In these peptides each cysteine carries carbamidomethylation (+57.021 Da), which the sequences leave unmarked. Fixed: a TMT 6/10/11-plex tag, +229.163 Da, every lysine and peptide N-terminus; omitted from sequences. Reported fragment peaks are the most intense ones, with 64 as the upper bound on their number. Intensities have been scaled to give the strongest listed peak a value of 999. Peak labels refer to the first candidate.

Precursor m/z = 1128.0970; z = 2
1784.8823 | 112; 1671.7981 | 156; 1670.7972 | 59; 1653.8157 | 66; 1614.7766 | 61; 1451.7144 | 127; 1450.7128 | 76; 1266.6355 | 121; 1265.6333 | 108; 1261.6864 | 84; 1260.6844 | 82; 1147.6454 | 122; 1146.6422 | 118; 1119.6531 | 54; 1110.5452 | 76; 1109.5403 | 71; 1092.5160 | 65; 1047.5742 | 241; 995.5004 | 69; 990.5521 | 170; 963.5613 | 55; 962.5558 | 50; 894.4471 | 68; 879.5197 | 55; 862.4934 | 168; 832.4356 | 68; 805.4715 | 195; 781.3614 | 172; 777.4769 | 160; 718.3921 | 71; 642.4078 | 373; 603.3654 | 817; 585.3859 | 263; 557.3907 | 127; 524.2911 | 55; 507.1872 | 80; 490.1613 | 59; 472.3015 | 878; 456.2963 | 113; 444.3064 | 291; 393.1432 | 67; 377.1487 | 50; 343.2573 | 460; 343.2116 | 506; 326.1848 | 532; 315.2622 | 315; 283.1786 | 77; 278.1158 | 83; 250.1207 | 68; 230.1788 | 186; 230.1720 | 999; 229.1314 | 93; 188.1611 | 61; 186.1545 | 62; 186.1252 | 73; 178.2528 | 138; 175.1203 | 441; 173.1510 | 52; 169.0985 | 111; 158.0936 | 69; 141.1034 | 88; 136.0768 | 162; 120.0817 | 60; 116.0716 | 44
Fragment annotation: 120.08 -> immonium F, 136.08 -> immonium Y, 141.10 -> int. PA-CO, 158.09 -> y1-NH3, 169.10 -> int. PA, 175.12 -> y1, 229.13 -> y2-NH3, 230.17 -> whole tag, 250.12 -> int. NY-CO, 278.12 -> int. NY, 315.26 -> a1, 326.18 -> y3-NH3, 343.21 -> y3, 343.26 -> b1, 377.15 -> int. NDF, 393.14 -> int. YND, 444.31 -> a2, 456.30 -> y4, 472.30 -> b2, 507.19 -> int. NYND, 557.39 -> a3, 585.39 -> b3, 603.37 -> y5, 642.41 -> b4, 718.39 -> y6, 777.48 -> a5, 805.47 -> b5, 832.44 -> y7, 862.49 -> b6, 962.56 -> a7, 963.56 -> a7 iso1, 990.55 -> b7, 995.50 -> y8, 1047.57 -> b8, 1092.52 -> y9-NH3, 1109.54 -> y9, 1110.55 -> y9 iso1, 1146.64 -> b9, 1147.65 -> b9 iso1, 1260.68 -> b10, 1261.69 -> b10 iso1, 1265.63 -> y11, 1266.64 -> y11 iso1, 1450.71 -> y13, 1451.71 -> y13 iso1, 1670.80 -> y15
Plausible peptides: {"LELGYGQGVNYNDFIPAR": "99%"}
PTMs: only the fixed ones | Elemental formula: C100[13C]4H156N25[15N]O30 | Precursor error: +9.3 ppm | Intensity explained: 86% | Species: Desulfitobacterium hafniense | Precursor neutral mass: 2254.179 Da | Order not shown by the fragments: P16-A17

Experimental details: Sample: Desulfitobacterium hafniense DCB-2. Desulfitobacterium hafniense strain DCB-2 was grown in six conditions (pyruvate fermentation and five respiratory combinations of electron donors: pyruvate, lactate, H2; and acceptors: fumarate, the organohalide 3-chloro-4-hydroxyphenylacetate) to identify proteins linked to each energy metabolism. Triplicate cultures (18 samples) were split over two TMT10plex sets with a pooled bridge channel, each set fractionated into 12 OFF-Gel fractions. Peptides were produced with trypsin as the protease. The instrument was Orbitrap Fusion Lumos, and the fragmentation method was HCD.